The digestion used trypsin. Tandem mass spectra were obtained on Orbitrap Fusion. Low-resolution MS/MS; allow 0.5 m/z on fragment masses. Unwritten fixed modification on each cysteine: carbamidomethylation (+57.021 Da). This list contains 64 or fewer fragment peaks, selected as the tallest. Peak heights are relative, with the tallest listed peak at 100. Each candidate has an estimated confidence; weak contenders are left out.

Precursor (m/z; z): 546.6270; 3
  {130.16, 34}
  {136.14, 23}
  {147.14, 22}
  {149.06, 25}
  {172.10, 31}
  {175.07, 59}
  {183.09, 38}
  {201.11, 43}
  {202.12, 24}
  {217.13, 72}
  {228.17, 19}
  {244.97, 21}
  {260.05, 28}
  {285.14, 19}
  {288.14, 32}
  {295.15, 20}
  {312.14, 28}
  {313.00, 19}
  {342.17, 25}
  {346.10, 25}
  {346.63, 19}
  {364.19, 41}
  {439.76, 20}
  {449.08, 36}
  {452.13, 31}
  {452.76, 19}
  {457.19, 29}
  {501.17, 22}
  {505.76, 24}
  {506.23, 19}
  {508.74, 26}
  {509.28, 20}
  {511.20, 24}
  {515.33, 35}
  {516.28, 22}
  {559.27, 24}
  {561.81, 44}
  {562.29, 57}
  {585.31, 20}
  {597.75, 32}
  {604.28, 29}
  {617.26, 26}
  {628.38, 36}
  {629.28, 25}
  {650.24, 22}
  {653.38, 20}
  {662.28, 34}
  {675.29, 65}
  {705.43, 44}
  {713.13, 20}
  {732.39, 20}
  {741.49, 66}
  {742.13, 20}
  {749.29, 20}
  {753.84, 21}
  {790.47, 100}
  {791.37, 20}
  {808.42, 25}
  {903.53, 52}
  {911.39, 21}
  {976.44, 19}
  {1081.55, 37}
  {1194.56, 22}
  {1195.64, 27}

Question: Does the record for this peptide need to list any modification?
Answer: No, none.

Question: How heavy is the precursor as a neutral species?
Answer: From (m/z − 1.00728) × 3 we get 1636.859 Da.

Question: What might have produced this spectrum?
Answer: EVTWDEHLINLLR
Conf.: almost certain

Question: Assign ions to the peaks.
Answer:
m/z 175.07: y1
m/z 201.11: a2
m/z 288.14: y2
m/z 312.14: b3-H2O
m/z 439.76: y7^2+
m/z 449.08: b7^2+
m/z 505.76: b8^2+
m/z 515.33: y4
m/z 561.81: y9^2+
m/z 628.38: y5
m/z 705.43: y11^2+
m/z 732.39: b12^2+
m/z 741.49: y6